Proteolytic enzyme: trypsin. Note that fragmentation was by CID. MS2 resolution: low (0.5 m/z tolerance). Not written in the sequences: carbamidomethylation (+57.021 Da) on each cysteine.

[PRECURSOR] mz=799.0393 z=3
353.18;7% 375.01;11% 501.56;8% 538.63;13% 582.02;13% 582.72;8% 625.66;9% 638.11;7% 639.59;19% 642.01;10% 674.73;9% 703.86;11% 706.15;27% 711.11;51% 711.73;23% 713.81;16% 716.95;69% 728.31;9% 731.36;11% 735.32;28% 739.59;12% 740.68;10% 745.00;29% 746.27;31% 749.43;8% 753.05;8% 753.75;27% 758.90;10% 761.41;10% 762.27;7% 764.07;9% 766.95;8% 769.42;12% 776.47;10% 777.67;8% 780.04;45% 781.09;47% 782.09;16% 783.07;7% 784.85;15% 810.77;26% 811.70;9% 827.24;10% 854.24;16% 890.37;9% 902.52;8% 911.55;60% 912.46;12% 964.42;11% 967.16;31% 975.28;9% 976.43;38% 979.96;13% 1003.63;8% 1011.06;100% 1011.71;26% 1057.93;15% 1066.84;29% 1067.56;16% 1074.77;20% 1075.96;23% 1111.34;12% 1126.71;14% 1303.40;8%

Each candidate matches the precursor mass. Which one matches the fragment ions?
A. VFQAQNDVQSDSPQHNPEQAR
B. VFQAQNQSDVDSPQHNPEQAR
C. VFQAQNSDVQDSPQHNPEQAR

Option: C; peptide: VFQAQNSDVQDSPQHNPEQAR. b and y ion matches: 14 for A, 13 for B and 17 for C.

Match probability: 0.99
Fragment ions:
375.01	b3
582.72	y10++
703.86	y12++
716.95	y19+++
753.75	y13++
764.07	b14-H2O++
810.77	y14++
854.24	y15++
890.37	b8
902.52	y16-H2O++
911.55	y16++
1011.06	y18++
1011.71	b18++
1075.96	b19++
1111.34	b20++